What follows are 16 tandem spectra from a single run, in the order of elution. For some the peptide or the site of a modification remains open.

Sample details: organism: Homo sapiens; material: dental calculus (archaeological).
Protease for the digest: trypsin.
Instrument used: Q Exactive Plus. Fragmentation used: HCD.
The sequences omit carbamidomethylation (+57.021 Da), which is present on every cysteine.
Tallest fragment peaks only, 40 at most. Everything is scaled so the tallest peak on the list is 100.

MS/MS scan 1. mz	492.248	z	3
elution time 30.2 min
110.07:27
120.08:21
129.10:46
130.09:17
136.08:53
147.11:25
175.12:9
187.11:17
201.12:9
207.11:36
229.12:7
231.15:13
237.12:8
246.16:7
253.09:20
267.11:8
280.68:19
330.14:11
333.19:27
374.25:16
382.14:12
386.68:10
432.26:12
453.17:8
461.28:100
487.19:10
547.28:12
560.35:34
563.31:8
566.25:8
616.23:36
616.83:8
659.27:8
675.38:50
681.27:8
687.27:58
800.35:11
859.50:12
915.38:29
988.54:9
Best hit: AYDHEAIDVSARK (almost certain)
Mods: none; Calculated monoisotopic mass: 1473.7212 Da
Peak identities: 110.07 = H immonium, 129.10 = y1-H2O, 130.09 = y1-NH3, 136.08 = Y immonium, 147.11 = y1, 187.11 = VS internal, 201.12 = ID-CO internal, 207.11 = a2, 229.12 = ID internal, 231.15 = y4(2+), 253.09 = DH internal, 267.11 = HE internal, 280.68 = y5(2+), 374.25 = y3, 382.14 = DHE internal, 453.17 = DHEA internal, 461.28 = y4, 487.19 = b4, 560.35 = y5, 563.31 = y10(2+), 616.23 = b5, 659.27 = a6, 675.38 = y6, 687.27 = b6, 800.35 = b7, 859.50 = y8, 915.38 = b8, 988.54 = y9

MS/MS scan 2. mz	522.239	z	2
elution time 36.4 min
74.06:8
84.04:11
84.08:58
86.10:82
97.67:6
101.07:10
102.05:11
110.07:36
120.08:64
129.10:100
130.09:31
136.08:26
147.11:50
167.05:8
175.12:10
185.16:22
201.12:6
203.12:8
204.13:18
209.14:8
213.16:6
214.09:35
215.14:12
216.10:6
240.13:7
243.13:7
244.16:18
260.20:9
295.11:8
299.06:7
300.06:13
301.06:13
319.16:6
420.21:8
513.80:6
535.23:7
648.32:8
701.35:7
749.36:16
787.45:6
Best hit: FM(+15.99)TLDTDGK (almost certain)
Mods: oxidation on M2; Calculated monoisotopic mass: 1042.4641 Da
Peak identities: 74.06 = T immonium, 84.08 = K-NH3 immonium, 86.10 = L/I immonium, 120.08 = F immonium, 129.10 = y1-H2O, 130.09 = y1-NH3, 147.11 = y1, 204.13 = y2, 295.11 = b2, 319.16 = y3, 420.21 = y4, 535.23 = y5, 648.32 = y6, 749.36 = y7

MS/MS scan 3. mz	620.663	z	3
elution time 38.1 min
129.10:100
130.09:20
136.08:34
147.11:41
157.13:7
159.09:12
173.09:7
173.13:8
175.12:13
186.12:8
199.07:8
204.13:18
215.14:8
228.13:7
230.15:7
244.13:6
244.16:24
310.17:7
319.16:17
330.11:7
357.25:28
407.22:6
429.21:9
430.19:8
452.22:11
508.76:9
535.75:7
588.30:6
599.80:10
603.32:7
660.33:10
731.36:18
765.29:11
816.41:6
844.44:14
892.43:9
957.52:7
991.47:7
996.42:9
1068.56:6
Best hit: TKDGHHVQLLANVQDGK (almost certain)
Mods: none; Calculated monoisotopic mass: 1858.9650 Da
Peak identities: 129.10 = y1-H2O, 130.09 = y1-NH3, 147.11 = y1, 173.09 = b3(2+), 186.12 = y2-H2O, 204.13 = y2, 230.15 = b2, 319.16 = y3, 429.21 = y4-H2O, 430.19 = y4-NH3, 452.22 = b8(2+), 508.76 = b9(2+), 660.33 = y6, 731.36 = y7, 844.44 = y8, 957.52 = y9, 1068.56 = y10-NH3

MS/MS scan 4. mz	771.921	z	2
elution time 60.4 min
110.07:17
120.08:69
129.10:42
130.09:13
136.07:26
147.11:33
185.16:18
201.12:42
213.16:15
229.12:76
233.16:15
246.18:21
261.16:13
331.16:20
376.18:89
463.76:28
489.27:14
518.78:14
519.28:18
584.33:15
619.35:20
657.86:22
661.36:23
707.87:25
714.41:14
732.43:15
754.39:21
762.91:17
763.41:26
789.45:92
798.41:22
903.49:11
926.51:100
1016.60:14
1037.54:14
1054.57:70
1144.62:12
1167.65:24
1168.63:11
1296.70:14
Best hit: DLFIQHGLTTNRK (almost certain)
Mods: none; Calculated monoisotopic mass: 1541.8314 Da
Peak identities: 110.07 = H immonium, 120.08 = F immonium, 129.10 = y1-H2O, 130.09 = y1-NH3, 147.11 = y1, 201.12 = a2, 229.12 = b2, 233.16 = LF-CO internal, 261.16 = LF internal, 376.18 = b3, 463.76 = y8(2+), 489.27 = b4, 518.78 = y9-H2O(2+), 519.28 = y9-NH3(2+), 584.33 = y10(2+), 619.35 = y5, 657.86 = y11(2+), 714.41 = y12(2+), 732.43 = y6, 754.39 = b6, 762.91 = precursor-H2O(2+), 763.41 = precursor-NH3(2+), 789.45 = y7, 926.51 = y8, 1037.54 = y9-NH3, 1054.57 = y9, 1167.65 = y10, 1296.70 = y11-H2O

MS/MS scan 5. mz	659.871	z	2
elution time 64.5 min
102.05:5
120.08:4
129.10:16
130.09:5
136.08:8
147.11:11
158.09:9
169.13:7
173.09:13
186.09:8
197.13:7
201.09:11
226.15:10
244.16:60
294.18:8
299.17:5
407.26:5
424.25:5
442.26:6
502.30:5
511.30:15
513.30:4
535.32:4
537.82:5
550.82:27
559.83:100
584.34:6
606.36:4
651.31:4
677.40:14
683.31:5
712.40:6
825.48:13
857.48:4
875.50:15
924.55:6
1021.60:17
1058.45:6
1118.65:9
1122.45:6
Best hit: AEPPVLQAAPTPK (almost certain)
Mods: none; Calculated monoisotopic mass: 1317.7293 Da
Peak identities: 102.05 = E immonium, 129.10 = y1-H2O, 130.09 = y1-NH3, 147.11 = y1, 169.13 = PV-CO internal, 173.09 = a2, 197.13 = PV internal, 201.09 = b2, 226.15 = y2-H2O, 244.16 = y2, 294.18 = PPV internal, 407.26 = PPVL internal, 424.25 = y4-H2O, 442.26 = y4, 502.30 = y10-H2O(2+), 511.30 = y10(2+), 513.30 = y5, 535.32 = PPVLQ internal, 550.82 = y11-H2O(2+), 559.83 = y11(2+), 584.34 = y6, 606.36 = PPVLQA internal, 712.40 = y7, 825.48 = y8, 924.55 = y9, 1021.60 = y10, 1118.65 = y11

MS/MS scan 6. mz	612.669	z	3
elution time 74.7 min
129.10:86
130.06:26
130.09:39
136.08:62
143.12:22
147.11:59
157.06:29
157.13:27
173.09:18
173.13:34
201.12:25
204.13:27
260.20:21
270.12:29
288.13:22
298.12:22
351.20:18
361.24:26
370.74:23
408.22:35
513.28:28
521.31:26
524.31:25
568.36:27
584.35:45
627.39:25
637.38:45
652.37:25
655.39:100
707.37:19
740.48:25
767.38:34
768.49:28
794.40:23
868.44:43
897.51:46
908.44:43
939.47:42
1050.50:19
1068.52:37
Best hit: ALRVQSIEATDQYTLK (almost certain)
Mods: none; Calculated monoisotopic mass: 1834.9789 Da
Peak identities: 129.10 = y1-H2O, 130.09 = y1-NH3, 136.08 = Y immonium, 147.11 = y1, 157.13 = a2, 173.09 = AT internal, 173.13 = SI-CO internal, 201.12 = SI internal, 260.20 = y2, 361.24 = y3, 524.31 = y4, 568.36 = b5, 627.39 = a6, 637.38 = b6-H2O, 652.37 = y5, 655.39 = b6, 767.38 = y6, 868.44 = y7, 897.51 = b8, 939.47 = y8, 1050.50 = y9-H2O, 1068.52 = y9

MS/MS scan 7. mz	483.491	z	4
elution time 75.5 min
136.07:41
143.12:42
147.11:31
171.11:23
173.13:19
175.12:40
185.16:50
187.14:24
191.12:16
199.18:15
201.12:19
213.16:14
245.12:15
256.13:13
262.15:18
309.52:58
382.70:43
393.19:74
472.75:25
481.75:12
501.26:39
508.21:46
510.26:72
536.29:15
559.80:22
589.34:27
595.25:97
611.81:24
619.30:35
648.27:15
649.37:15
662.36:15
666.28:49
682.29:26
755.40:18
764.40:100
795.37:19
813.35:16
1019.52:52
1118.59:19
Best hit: LRHEIDPTGVFASDMSR (almost certain)
Mods: none; Calculated monoisotopic mass: 1929.9367 Da
Peak identities: 175.12 = y1, 245.12 = y2-NH3, 256.13 = PTG internal, 262.15 = y2, 382.70 = b6(2+), 393.19 = y3, 472.75 = b8-H2O(2+), 481.75 = b8(2+), 501.26 = b9-H2O(2+), 508.21 = y4, 510.26 = b9(2+), 536.29 = b4, 559.80 = b10(2+), 595.25 = y5, 648.27 = y6-H2O, 649.37 = b5, 666.28 = y6, 764.40 = b6, 813.35 = y7, 1019.52 = b9, 1118.59 = b10

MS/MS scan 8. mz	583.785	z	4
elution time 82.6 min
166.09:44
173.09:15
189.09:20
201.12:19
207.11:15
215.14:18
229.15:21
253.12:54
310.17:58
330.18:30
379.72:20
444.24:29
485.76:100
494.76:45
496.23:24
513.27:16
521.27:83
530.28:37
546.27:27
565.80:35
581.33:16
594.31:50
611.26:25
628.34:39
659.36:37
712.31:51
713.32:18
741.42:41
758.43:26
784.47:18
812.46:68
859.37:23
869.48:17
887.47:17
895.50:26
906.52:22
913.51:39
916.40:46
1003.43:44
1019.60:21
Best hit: HGHTILVETAAGAASGFTDADYK (almost certain)
Mods: none; Calculated monoisotopic mass: 2331.1131 Da
Peak identities: 173.09 = TA internal, 215.14 = TI internal, 310.17 = y2, 330.18 = b6(2+), 379.72 = b7(2+), 444.24 = b8(2+), 485.76 = b9-H2O(2+), 494.76 = b9(2+), 496.23 = y4, 521.27 = b10-H2O(2+), 530.28 = b10(2+), 546.27 = b5, 565.80 = b11(2+), 594.31 = b12(2+), 611.26 = y5, 659.36 = b6, 712.31 = y6, 758.43 = b7, 859.37 = y7, 887.47 = b8, 916.40 = y8, 1003.43 = y9
Apparently also in the isolation window: SGRVVELATSF (2+), giving 166.09 = y1, 253.12 = y2, 628.34 = b6, 741.42 = b7, 812.46 = b8, 913.51 = b9

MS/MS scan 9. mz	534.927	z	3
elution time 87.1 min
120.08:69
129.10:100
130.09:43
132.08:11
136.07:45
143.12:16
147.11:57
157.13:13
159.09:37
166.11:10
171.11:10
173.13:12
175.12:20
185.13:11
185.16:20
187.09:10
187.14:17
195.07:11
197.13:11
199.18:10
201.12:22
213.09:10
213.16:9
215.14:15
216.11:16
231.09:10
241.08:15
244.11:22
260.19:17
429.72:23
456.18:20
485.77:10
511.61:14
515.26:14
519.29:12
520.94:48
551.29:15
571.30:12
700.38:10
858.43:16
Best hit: EEGWMAEHM(+15.99)LILK (more likely than not); EEGWM(+15.99)AEHMLILK (less likely)
The fragments leave the site open.
Peak identities, taking the likeliest candidate: 129.10 = y1-H2O, 130.09 = y1-NH3, 147.11 = y1, 159.09 = W immonium, 187.14 = y3(2+), 231.09 = a2, 241.08 = b2-H2O, 260.19 = y2, 485.77 = y8(2+), 519.29 = y9-CH4SO(2+), 551.29 = y9(2+)

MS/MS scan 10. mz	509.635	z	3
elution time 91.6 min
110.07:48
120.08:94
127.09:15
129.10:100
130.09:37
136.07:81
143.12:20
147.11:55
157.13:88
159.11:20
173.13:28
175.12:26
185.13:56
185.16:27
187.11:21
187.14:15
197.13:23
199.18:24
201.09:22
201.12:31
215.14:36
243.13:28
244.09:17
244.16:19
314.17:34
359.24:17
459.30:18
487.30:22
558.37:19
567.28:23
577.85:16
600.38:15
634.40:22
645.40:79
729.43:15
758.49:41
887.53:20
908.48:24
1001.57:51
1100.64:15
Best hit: LAELVNELSVVRGK (almost certain)
Mods: none; Calculated monoisotopic mass: 1525.8828 Da
Peak identities: 129.10 = y1-H2O, 130.09 = y1-NH3, 147.11 = y1, 157.13 = a2, 185.13 = b2, 187.11 = y2-NH3, 314.17 = b3, 459.30 = y4, 558.37 = y5, 645.40 = y6, 758.49 = y7, 887.53 = y8, 1001.57 = y9, 1100.64 = y10

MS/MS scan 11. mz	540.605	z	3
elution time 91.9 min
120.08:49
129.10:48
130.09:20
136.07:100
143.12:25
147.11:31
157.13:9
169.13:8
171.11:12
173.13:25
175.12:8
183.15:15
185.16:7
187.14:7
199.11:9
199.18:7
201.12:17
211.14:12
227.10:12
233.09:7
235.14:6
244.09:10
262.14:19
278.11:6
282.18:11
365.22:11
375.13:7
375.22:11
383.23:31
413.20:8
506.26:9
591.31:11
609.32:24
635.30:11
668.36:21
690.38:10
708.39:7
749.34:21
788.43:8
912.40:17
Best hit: PIATPEVYNEMLDK (almost certain)
Mods: none; Calculated monoisotopic mass: 1618.7913 Da
Peak identities: 129.10 = y1-H2O, 130.09 = y1-NH3, 136.07 = Y immonium, 147.11 = y1, 171.11 = TP-CO internal, 183.15 = a2, 199.11 = TP internal, 211.14 = b2, 227.10 = PE internal, 244.09 = NE internal, 262.14 = y2, 278.11 = YN internal, 282.18 = b3, 365.22 = b4-H2O, 375.13 = NEM internal, 375.22 = y3, 383.23 = b4, 506.26 = y4, 591.31 = b6-H2O, 609.32 = b6, 635.30 = y5, 690.38 = b7-H2O, 708.39 = b7, 749.34 = y6, 912.40 = y7

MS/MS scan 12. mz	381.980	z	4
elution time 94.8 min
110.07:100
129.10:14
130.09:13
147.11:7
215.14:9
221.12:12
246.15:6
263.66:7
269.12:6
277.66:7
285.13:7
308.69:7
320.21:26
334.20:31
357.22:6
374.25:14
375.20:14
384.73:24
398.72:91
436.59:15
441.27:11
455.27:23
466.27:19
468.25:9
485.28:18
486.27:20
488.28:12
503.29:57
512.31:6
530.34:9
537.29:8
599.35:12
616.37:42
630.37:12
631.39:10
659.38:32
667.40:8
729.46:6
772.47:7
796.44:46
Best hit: HFRLLEILERAK (almost certain)
Mods: none; Calculated monoisotopic mass: 1523.8936 Da
Peak identities: 110.07 = H immonium, 129.10 = y1-H2O, 130.09 = y1-NH3, 147.11 = y1, 221.12 = b3(2+), 277.66 = b4(2+), 285.13 = b2, 308.69 = y5(2+), 334.20 = b5(2+), 357.22 = y3-NH3, 374.25 = y3, 398.72 = b6(2+), 436.59 = b10(3+), 455.27 = b7(2+), 485.28 = y4-H2O, 486.27 = y4-NH3, 503.29 = y4, 512.31 = RLLE internal, 530.34 = FRLL internal, 537.29 = b4-NH3, 599.35 = y5-NH3, 616.37 = y5, 667.40 = b5, 729.46 = y6, 796.44 = b6

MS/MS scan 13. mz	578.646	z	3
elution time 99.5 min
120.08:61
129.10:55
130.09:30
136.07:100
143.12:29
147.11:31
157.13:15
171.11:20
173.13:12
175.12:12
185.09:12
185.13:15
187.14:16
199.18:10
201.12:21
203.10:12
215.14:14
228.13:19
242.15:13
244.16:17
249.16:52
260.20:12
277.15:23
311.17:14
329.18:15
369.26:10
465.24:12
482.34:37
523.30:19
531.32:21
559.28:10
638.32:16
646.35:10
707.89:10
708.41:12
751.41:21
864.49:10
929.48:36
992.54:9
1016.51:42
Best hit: IYLNTISPWDLRDK (highly likely)
Mods: none; Calculated monoisotopic mass: 1732.9148 Da
Peak identities: 129.10 = y1-H2O, 130.09 = y1-NH3, 136.07 = Y immonium, 147.11 = y1, 249.16 = a2, 277.15 = b2, 311.17 = LNT-H2O internal, 329.18 = LNT internal, 465.24 = y7(2+), 531.32 = y4, 646.35 = y5, 929.48 = y7, 1016.51 = y8

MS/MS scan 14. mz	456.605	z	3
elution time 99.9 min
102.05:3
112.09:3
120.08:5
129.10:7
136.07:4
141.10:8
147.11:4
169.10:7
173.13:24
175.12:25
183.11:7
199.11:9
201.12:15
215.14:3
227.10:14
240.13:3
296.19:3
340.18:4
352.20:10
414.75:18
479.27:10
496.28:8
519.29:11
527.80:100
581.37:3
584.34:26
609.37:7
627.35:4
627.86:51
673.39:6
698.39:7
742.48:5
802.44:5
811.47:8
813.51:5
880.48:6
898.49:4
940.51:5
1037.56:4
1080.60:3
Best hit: ISLPELAARLER (almost certain)
Mods: none; Calculated monoisotopic mass: 1366.7932 Da
Peak identities: 102.05 = E immonium, 112.09 = R-NH3 immonium, 173.13 = a2, 175.12 = y1, 183.11 = b2-H2O, 199.11 = PE-CO internal, 201.12 = b2, 227.10 = PE internal, 296.19 = b3-H2O, 340.18 = LPE internal, 352.20 = y9(3+), 414.75 = y7(2+), 479.27 = y8(2+), 519.29 = y9-NH3(2+), 527.80 = y9(2+), 584.34 = y10(2+), 627.35 = y5-NH3, 627.86 = y11(2+), 698.39 = y6-NH3, 811.47 = y7-NH3, 940.51 = y8-NH3, 1037.56 = y9-NH3

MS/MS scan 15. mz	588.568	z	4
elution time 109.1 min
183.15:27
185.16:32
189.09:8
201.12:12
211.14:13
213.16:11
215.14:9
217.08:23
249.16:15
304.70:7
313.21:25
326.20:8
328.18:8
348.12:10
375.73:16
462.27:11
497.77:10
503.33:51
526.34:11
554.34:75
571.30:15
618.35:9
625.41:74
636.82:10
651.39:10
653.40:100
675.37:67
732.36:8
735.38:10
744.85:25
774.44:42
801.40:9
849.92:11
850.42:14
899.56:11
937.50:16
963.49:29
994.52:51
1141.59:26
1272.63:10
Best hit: VIRANVPLSEMFGYVGDLRSK (almost certain)
Mods: none; Calculated monoisotopic mass: 2350.2467 Da
Peak identities: 183.15 = PL-CO internal, 185.16 = a2, 189.09 = SE-CO internal, 201.12 = LS internal, 211.14 = PL internal, 213.16 = b2, 217.08 = SE internal, 348.12 = SEM internal, 375.73 = b7(2+), 497.77 = y9(2+), 503.33 = y4, 526.34 = a5, 554.34 = b5, 571.30 = y10(2+), 618.35 = y5, 625.41 = a6, 636.82 = y11(2+), 653.40 = b6, 675.37 = y6, 744.85 = y13(2+), 774.44 = y7, 801.40 = y14(2+), 849.92 = y15(2+), 850.42 = y15(2+) M+1, 937.50 = y8, 994.52 = y9, 1141.59 = y10, 1272.63 = y11

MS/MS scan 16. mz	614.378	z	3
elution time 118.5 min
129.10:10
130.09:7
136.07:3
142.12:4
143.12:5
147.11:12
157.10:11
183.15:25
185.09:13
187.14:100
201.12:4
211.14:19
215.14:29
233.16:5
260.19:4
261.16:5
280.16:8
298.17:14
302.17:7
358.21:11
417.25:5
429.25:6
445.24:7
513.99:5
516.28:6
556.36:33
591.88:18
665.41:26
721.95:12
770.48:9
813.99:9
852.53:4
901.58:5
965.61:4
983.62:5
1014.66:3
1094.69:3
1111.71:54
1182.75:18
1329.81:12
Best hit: TISPLFAPLTLRGLTIK (almost certain)
Mods: none; Calculated monoisotopic mass: 1840.1186 Da
Peak identities: 129.10 = y1-H2O, 130.09 = y1-NH3, 147.11 = y1, 157.10 = SP-CO internal, 183.15 = PL-CO internal, 185.09 = SP internal, 187.14 = a2, 201.12 = IS internal, 211.14 = PL internal, 215.14 = b2, 233.16 = LF-CO internal, 260.19 = y2, 261.16 = LF internal, 280.16 = ISP-H2O internal, 298.17 = ISP internal, 302.17 = b3, 358.21 = PLF internal, 429.25 = PLFA internal, 445.24 = SPLF internal, 513.99 = y14(3+), 556.36 = y10(2+), 591.88 = y11(2+), 665.41 = y12(2+), 721.95 = y13(2+), 770.48 = y14(2+), 813.99 = y15(2+), 901.58 = y8, 1014.66 = y9, 1094.69 = y10-NH3, 1111.71 = y10, 1182.75 = y11, 1329.81 = y12